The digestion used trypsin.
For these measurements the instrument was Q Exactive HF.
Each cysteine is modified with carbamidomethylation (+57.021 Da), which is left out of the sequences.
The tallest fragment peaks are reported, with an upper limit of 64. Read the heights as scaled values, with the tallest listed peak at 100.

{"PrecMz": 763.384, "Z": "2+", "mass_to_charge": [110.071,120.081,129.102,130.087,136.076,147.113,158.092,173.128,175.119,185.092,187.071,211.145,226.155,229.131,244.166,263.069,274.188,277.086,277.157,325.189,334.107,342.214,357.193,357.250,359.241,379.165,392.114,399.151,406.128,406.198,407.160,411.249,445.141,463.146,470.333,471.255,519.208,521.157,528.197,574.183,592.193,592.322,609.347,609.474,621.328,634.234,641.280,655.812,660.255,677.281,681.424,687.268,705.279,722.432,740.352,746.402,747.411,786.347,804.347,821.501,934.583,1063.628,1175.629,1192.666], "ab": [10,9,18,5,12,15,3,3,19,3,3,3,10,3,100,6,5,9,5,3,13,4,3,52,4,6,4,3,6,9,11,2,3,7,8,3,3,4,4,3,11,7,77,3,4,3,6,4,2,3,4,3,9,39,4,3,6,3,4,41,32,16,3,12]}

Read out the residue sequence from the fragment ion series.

Given a precursor m/z of 763.384 and a charge of 2+, the neutral mass equals 1524.753 Da.

Starting from water plus a proton (19.018), the y series reads from the C-terminus:
y1 175.119: +156.101 = R
y2 274.188: +99.069 = V
y3 411.249: +137.061 = H
y5 609.347: +198.098 = a gap that fits P + T (order open)
y6 722.432: +113.085 = L/I
y7 821.501: +99.069 = V
y8 934.583: +113.082 = L/I
y9 1063.628: +129.045 = E
y10 1192.666: +129.038 = E
MH+ exceeds the last y ion by 333.09, corresponding to a gap that fits M(+15.99) + W (order open)

Starting from a proton (1.007), the b series reads from the N-terminus:
b(n) 187.071: +186.064 = a gap that fits W, or A + D, or E + G (order open)
b(n) 334.107: +147.036 = M(+15.99)
b(n) 463.146: +129.039 = E
b(n) 592.193: +129.047 = E
b(n) 705.279: +113.086 = L/I
b(n) 804.347: +99.068 = V

What the steps support is <186.064>M(ox)EELVL<198.098>HVR; they leave the rest open. Mass does not tell L from I, so L stands for either.

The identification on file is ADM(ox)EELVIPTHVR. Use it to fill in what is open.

186.064: AD, 186.064 by calculation
198.098: PT, 198.100 by calculation
Total: 1524.761 Da calculated, 1524.753 Da from the precursor.

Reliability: 99%
Labelled peaks: 175.119: y1 +R, 274.188: y2 +V, 411.249: y3 +H, 609.347: y5 +PT, 722.432: y6 +I, 821.501: y7 +V, 934.583: y8 +L, 1063.628: y9 +E, 1192.666: y10 +E, 187.071: b2 +AD, 334.107: b3 +M(ox), 463.146: b4 +E, 592.193: b5 +E, 705.279: b6 +L, 804.347: b7 +V, 158.092: y1-NH3, 592.322: y5-NH3, 399.151: b4-CH4SO, 445.141: b4-H2O, 528.197: b5-CH4SO, 574.183: b5-H2O, 641.280: b6-CH4SO, 687.268: b6-H2O, 740.352: b7-CH4SO, 677.281: a6, 211.145: int. IP, 263.069: int. DM(ox), 277.086: int. M(ox)E, 392.114: int. DM(ox)E, 406.128: int. M(ox)EE, 521.157: int. DM(ox)EE, 110.071: imm. H